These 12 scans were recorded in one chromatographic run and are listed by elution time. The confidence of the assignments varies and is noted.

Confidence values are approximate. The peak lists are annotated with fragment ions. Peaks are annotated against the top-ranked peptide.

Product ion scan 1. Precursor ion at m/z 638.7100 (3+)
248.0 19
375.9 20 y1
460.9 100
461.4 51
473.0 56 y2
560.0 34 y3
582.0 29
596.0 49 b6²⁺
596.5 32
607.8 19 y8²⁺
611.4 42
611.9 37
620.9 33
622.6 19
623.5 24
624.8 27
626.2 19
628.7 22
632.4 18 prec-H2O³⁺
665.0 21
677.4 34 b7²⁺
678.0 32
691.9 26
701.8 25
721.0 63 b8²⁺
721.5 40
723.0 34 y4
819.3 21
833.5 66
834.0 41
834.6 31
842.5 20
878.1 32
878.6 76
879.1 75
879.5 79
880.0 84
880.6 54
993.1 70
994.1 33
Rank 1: (tmt)-K(tmt)IPSFC(cam)YSPK(tmt) (prob. 90%)

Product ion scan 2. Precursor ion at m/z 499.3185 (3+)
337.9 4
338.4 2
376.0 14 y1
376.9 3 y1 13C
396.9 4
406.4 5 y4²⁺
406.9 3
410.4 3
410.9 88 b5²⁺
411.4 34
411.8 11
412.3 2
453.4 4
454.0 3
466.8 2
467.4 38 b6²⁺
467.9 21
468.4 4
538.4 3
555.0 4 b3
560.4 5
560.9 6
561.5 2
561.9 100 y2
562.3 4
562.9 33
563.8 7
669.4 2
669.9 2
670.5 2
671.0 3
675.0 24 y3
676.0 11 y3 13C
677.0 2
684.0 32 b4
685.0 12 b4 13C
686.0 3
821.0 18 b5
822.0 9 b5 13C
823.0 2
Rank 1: (tmt)-LLVEHIWK(tmt) (prob. 90%)

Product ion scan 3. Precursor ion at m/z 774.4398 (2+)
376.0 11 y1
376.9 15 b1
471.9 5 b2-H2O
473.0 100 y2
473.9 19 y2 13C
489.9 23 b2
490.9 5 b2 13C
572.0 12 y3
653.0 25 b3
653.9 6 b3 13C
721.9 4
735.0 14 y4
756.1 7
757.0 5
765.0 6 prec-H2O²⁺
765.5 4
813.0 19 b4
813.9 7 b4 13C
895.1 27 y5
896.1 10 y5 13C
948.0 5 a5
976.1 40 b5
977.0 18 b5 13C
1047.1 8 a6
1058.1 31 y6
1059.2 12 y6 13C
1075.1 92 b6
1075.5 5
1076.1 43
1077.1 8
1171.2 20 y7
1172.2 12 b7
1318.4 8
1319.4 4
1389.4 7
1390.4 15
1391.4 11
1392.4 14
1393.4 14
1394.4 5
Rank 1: (tmt)-FLYC(cam)YVPK(tmt) (prob. 99%)

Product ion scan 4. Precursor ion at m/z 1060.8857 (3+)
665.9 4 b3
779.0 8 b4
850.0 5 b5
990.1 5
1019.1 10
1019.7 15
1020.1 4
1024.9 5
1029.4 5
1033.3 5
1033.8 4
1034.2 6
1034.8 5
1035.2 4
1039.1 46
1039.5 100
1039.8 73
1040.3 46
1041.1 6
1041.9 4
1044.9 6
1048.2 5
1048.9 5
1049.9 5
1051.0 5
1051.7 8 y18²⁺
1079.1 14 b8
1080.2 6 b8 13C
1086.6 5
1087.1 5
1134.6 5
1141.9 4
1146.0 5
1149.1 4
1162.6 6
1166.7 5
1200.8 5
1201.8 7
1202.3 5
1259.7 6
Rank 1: (tmt)-SYWLASAAPLPM(ox)MPLSEEAIRPYVSR (prob. 30%); else (tmt)-SYWLASAAPLPMM(ox)PLSEEAIRPYVSR (prob. 25%)
The doubt is over which residue is modified.

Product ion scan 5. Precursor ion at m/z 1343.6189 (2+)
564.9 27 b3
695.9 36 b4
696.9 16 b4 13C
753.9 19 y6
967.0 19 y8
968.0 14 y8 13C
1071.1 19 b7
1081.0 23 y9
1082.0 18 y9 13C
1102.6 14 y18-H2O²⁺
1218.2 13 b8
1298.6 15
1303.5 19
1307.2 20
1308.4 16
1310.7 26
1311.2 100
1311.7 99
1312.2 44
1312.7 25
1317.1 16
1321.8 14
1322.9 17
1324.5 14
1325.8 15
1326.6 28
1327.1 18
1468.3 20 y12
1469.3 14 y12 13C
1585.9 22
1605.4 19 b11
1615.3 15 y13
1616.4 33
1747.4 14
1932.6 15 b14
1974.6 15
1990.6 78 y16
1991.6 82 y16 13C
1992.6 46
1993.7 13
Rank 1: (tmt)-FSTMPFMFC(cam)NINNVC(cam)NFASR (prob. 90%)

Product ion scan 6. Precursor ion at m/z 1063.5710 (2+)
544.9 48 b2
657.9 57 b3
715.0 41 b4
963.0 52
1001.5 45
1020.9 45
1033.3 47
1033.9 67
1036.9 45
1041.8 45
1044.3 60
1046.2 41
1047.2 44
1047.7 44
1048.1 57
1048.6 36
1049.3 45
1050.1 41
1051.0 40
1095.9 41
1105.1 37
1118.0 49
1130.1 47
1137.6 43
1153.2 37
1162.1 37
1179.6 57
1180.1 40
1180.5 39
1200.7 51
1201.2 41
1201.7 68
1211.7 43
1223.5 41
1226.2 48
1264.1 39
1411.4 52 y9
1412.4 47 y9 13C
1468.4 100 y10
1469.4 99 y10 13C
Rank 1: (tmt)-EWIGPAFC(cam)QWFVK(tmt) (prob. 45%)

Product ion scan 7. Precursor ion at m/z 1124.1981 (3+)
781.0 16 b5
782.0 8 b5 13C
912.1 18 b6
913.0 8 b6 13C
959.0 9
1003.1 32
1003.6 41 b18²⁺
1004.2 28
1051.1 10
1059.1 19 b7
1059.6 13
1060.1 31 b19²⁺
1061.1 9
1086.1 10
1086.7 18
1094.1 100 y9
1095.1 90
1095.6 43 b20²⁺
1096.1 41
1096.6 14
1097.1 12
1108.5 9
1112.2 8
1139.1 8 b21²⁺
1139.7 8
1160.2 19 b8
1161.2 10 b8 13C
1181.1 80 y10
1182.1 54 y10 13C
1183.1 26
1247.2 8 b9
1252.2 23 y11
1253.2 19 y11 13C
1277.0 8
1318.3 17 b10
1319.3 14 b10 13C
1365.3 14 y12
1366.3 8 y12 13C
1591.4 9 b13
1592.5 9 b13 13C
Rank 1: (tmt)-GFSFIMFTSAGSEGTGQALASPGSC(cam)LEEFR (prob. 90%)

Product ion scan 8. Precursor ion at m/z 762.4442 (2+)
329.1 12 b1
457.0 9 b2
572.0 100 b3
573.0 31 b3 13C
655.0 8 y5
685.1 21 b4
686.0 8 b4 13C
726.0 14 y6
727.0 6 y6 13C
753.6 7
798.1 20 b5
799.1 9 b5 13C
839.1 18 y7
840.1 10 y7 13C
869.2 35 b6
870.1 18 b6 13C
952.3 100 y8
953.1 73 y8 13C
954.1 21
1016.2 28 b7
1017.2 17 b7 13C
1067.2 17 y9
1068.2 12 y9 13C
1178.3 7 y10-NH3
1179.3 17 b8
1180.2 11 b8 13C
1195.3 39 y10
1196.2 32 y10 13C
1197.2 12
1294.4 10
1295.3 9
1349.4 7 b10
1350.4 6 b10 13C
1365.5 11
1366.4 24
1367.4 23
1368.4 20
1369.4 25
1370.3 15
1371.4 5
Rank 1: (tmt)-VQDILAFYLGR (prob. 99%)

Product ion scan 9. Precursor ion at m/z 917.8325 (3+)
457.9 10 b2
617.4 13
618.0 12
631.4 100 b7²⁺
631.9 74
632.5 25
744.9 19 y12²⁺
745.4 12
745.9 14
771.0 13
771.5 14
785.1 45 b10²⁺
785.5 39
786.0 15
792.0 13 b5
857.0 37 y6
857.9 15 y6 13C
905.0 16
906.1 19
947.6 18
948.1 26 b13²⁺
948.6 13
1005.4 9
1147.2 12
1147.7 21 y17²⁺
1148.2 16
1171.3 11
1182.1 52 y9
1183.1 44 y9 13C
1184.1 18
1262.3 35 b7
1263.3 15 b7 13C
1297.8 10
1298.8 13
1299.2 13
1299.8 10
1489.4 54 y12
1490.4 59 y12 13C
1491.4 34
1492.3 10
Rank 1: (tmt)-LDGNYLK(tmt)PPIPLDLMMC(cam)FR (prob. 90%)

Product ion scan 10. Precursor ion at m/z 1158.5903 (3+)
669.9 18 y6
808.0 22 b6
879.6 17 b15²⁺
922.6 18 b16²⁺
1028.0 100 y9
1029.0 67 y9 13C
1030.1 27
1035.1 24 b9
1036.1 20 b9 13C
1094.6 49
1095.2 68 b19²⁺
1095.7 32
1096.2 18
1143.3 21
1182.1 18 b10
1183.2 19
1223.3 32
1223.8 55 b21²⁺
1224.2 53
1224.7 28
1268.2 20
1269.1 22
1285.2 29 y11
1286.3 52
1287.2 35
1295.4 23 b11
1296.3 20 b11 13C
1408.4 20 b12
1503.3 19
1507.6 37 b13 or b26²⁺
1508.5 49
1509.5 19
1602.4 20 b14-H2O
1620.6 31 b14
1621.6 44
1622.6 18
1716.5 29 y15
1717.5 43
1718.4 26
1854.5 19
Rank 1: (tmt)-GFGPGYLGGFLLVLHSQTDQEPTC(cam)PLGMPR (prob. 90%)

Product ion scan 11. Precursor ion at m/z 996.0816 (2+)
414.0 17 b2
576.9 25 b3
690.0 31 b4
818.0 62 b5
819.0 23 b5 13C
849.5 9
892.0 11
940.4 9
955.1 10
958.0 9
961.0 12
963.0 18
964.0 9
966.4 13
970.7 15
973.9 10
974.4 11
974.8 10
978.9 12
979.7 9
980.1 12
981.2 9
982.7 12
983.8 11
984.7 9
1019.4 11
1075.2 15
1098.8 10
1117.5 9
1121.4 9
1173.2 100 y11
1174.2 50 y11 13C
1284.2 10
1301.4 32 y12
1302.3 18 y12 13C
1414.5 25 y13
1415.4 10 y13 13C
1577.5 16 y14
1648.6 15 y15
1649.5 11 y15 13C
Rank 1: (tmt)-LAYLQPALFSGLAELR (prob. 90%)

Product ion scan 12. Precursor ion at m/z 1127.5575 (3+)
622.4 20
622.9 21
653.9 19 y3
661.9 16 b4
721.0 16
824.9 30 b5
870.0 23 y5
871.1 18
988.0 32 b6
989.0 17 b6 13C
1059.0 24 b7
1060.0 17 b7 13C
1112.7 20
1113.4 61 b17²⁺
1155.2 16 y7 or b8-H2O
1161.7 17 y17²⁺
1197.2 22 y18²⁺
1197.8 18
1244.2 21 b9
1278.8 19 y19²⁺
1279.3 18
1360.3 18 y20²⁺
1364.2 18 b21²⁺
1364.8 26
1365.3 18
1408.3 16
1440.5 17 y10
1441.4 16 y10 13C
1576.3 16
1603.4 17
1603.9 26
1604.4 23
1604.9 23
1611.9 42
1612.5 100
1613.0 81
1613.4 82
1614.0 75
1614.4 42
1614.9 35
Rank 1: (tmt)-GTC(cam)NYYANAYSFWLATIERSEMFK(tmt) (prob. 90%)

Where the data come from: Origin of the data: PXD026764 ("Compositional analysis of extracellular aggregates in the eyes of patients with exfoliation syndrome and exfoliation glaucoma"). Species of origin: Homo sapiens. Lens capsule and aqueous humor from cataract surgery patients with exfoliation syndrome or exfoliation glaucoma were compared with cataract controls using TMT proteomics. The aim was to define the composition of exfoliation material and find biomarkers. Conditions of this sample: material: lens capsule; fraction: 40% acetonitrile elution step. Protease: trypsin. The measurements used Orbitrap Fusion as the mass spectrometer and CID for fragmentation. Fragments were measured at unit resolution, so match them within 0.5 m/z.